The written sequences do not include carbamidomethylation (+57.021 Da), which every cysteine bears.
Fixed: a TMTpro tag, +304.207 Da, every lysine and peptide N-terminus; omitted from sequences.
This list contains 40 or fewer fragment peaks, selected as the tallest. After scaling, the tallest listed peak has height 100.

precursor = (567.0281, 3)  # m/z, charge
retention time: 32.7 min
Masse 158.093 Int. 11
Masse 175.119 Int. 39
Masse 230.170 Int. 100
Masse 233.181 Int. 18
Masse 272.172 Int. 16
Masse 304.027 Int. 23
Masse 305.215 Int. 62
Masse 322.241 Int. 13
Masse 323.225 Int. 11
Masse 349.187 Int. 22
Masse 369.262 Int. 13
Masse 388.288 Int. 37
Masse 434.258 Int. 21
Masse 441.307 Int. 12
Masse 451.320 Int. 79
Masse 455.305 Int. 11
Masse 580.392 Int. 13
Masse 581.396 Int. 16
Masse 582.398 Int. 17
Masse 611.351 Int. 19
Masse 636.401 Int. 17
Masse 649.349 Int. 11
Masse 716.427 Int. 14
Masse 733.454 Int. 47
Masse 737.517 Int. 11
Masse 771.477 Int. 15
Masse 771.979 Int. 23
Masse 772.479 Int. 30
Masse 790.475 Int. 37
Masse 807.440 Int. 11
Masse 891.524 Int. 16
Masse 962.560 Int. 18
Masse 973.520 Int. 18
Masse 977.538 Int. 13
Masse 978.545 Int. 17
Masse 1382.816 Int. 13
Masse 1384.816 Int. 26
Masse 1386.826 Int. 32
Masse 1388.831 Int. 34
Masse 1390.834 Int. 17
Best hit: KATGPGQK (0.99)
PTMs: only the fixed ones
Formula: C57[13C]21H134N14[15N]6O20
Calculated monoisotopic mass: 1698.0610 Da
Precursor mass error: +0.9 ppm
Intensity explained: 33%
Bonds covered: 6 of 7
Observed mass: 1698.062 Da
Matched peaks: y1 451.32, whole tag 305.22, y4 733.45, y5 790.48, y7 962.56, y3 636.40, y6 891.52, y4-NH3 716.43, b1²⁺ 369.26, b3²⁺ 455.31, b1 737.52

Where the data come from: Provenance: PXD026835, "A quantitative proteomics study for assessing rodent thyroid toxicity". Sampled organism(s): Rattus norvegicus. Sample details: strain: Wistar (RjHan:WI), male; material: liver; fraction: 1. Proteolysis was carried out with trypsin. Instrument = Q Exactive HF; fragmentation = HCD.